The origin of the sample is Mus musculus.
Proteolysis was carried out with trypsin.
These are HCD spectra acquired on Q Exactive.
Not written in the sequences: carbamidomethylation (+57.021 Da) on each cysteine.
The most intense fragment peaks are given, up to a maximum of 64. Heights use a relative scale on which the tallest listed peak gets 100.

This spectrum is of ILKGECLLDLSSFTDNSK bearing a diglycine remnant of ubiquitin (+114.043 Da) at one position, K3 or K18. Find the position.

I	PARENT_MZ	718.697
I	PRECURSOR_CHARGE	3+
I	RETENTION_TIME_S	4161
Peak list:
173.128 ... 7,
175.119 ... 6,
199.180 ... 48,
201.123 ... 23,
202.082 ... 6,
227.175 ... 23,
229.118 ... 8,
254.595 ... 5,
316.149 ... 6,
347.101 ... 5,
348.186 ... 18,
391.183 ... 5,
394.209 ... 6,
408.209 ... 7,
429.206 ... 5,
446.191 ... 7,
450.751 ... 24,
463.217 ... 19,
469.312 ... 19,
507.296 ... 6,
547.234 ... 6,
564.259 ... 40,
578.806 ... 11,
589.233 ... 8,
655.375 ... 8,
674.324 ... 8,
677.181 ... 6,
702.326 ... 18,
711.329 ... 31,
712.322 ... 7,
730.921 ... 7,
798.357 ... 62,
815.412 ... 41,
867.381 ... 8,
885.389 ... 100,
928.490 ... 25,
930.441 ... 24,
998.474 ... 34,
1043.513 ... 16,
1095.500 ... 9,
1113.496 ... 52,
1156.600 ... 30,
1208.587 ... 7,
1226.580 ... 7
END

The modification is assigned to K3: ILK(gg)GECLLDLSSFTDNSK. It is K3, and not K18, that fits b6 at 815.412, y8 at 885.389 and y10 at 1113.496.

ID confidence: secure
Annotation: 348.19 (y3) | 463.22 (y4) | 564.26 (y5) | 711.33 (y6) | 798.36 (y7) | 885.39 (y8) | 998.47 (y9) | 1113.50 (y10) | 1226.58 (y11) | 227.18 (b2) | 469.31 (b3) | 655.38 (b5) | 815.41 (b6) | 408.21 (b6++) | 928.49 (b7) | 1156.60 (b9) | 578.81 (b9++) | 446.19 (y4-NH3) | 547.23 (y5-NH3) | 867.38 (y8-H2O) | 1095.50 (y10-H2O) | 1208.59 (y11-H2O) | 199.18 (a2) | 173.13 (LS-CO internal) | 201.12 (LS internal) | 202.08 (NS internal) | 229.12 (LD internal) | 316.15 (DLS internal) | 347.10 (GEC internal) | 429.21 (K(gg)GE internal)